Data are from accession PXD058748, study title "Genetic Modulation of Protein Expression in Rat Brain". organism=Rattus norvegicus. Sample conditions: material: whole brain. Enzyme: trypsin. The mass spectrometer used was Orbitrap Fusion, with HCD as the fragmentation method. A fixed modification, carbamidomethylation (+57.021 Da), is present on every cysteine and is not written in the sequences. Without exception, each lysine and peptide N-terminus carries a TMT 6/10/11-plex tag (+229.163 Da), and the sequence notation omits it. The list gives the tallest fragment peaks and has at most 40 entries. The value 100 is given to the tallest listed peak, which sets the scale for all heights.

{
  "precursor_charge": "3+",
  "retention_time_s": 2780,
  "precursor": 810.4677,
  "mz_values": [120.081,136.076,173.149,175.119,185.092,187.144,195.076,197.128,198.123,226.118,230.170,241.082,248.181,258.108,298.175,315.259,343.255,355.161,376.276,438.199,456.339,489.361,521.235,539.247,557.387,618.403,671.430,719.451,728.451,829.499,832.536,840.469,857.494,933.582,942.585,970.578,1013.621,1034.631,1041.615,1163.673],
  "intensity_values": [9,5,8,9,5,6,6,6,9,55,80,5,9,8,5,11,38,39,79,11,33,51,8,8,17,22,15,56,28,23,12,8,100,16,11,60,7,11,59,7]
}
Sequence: IITNGELAPQETTITEIK
Estimated confidence: firm
PTMs: only the fixed ones; Monoisotopic mass: 2428.3831 Da; Error: -0.7 ppm; Matched intensity: 90%; Bond coverage: 16 of 17; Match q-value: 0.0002; Source protein: Adenylate kinase 5 (Ak5, A0A8I6GL77); Protein positions: 242-259; Species: Rattus norvegicus; Observed mass: 2428.381 Da; Order taken from the database: P9-Q10
Ion assignments: b(6) 857.494 | intact tag 230.170 | y(1) 376.276 | b(7) 970.578 | b(8) 1041.615 | y(4) 719.451 | int PQ 226.118 | y(2) 489.361 | int PQE 355.161 | b(1) 343.255 | b(2) 456.339 | b(5) 728.451 | a(6) 829.499 | y(3) 618.403 | b(3) 557.387 | y(6) 933.582 | b(4) 671.430 | y(5) 832.536 | a(7) 942.585 | a(1) 315.259 | y(7) 1034.631 | int PQ-CO 198.123 | int QE 258.108 | b(6)-NH3 840.469 | a(8) 1013.621 | y(8) 1163.673